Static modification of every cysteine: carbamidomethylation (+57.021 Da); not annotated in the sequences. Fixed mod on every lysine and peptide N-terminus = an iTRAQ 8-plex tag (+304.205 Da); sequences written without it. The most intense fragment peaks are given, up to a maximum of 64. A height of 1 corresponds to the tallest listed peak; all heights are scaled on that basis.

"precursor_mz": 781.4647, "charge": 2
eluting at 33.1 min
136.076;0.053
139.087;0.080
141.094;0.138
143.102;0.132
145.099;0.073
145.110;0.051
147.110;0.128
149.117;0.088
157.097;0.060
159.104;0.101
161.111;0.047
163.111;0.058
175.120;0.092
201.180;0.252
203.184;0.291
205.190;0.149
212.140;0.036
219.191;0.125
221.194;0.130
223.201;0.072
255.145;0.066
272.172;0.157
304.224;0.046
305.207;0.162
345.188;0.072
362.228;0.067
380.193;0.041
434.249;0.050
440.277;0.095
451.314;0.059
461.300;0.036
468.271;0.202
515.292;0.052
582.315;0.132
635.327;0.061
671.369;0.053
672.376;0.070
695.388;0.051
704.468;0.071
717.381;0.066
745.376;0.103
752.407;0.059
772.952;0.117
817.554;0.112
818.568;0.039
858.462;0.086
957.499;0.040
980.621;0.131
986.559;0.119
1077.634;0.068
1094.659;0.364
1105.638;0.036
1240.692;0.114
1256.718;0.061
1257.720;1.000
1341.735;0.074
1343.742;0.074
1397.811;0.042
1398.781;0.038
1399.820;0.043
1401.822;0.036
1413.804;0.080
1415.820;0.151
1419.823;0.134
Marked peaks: y6 (1094.659), b1 (468.271), y2 (272.172), b2 (582.315), y5 (980.621), precursor-17^2 (772.952), y4 (817.554), b3 (745.376), a1 (440.277), y1 (175.120), b4 (858.462), y3 (704.468), y6-17 (1077.634), a3 (717.381), y2-17 (255.145), immonium Y (136.076)
Matches:
1. YNYLKPR	near certain, 99%
Modified residues: only the fixed ones; Elemental formula: C59[13C]14H116N18[15N]2O17; Monoisotopic mass: 1560.9238 Da; Explained intensity: 28%; Bond coverage: 6 of 6; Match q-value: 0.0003; Measured neutral mass: 1560.915 Da; Residues the ladder does not order: none

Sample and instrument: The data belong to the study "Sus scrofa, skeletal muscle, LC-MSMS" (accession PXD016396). Biological source: Sus scrofa domesticus. Experimental condition: run type: fraction series; strain: Duroc x Landrace x Large White crossbred; material: longissimus dorsi skeletal muscle; multiplexed diets: control (1.31% lysine), lysine deficiency (0.83% lysine), lysine rescue, pooled reference; fraction: 8. Digestion protease: trypsin. MS2 spectra: HCD, acquired on Orbitrap Fusion.